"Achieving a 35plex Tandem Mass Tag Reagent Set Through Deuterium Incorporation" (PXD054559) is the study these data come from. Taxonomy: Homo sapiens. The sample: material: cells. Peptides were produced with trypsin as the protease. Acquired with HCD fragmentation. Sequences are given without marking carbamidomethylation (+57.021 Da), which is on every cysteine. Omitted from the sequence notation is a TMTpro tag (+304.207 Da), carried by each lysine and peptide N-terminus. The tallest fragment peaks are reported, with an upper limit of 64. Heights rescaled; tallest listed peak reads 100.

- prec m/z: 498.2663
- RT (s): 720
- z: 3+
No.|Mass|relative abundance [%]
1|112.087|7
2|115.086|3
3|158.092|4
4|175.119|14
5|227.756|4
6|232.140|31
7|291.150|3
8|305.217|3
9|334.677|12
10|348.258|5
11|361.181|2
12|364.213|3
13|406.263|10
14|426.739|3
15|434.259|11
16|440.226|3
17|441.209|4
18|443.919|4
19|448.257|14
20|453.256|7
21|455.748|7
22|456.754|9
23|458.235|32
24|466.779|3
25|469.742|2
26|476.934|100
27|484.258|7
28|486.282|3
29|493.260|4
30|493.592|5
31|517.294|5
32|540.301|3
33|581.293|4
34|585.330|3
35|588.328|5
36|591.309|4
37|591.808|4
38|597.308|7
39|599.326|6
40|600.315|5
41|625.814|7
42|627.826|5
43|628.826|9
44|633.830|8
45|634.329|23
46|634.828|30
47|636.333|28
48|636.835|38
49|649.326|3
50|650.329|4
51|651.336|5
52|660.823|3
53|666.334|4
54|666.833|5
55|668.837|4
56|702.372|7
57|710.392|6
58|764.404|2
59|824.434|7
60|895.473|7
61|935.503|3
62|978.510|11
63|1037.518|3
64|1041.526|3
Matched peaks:
ion	m/z
y1	175.12
y2	232.14
y3	361.18
y4	458.24
y6 2+	364.21
y8 2+	456.75
b1	434.26
b2	581.29
y1-NH3	158.09
y4-H2O	440.23
y4-NH3	441.21
y5-NH3	597.31
y6-NH3	710.39
y7-NH3	824.43
y8-NH3	895.47
y9-H2O	1041.53
b2-CH4SO	517.29
b3-CH4SO	588.33
b4-CH4SO	702.37
a1	406.26
precursor-CH4SO 3+	476.93
imm. R-NH3	112.09
whole tag	305.22
Peptide call: EM[+15.9949]ANLRPEGR [confident]
Modified residues: oxidation on M2
Theoretical neutral mass: 1491.7789 Da
Precursor mass error: -1.2 ppm
Backbone bonds with an ion: 7 of 9
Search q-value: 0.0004
Species: Homo sapiens
Order not shown by the fragments: A3-N4, L5-R6